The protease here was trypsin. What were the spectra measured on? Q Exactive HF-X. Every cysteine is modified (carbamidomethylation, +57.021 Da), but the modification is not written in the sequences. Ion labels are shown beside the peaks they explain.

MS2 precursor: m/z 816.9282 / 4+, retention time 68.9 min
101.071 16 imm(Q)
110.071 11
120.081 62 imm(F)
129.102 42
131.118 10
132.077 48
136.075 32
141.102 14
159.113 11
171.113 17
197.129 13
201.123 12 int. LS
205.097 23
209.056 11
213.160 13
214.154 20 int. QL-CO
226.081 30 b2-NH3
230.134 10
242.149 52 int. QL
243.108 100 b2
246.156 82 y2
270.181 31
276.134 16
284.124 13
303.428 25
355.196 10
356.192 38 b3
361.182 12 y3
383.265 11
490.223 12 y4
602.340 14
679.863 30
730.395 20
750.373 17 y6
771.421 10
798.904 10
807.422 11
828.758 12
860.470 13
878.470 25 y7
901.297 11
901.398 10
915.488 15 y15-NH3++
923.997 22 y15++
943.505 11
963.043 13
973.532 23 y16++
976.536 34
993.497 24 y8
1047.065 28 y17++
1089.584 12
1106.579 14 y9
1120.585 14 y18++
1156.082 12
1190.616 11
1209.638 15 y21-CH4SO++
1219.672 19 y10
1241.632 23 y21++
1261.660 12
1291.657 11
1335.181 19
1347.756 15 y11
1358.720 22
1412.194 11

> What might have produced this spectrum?
NQLQLSVGNAM(ox)FVQEELKLLDKFIEDAR - 99%
Another precursor seems to contribute: GFAPADVFVQWLQR, 2+, precursor 817.43. Ions: b2 205.097, b3 276.134, y4 602.340, y5 730.395, y7 976.536, y10 1261.660, y11 1358.720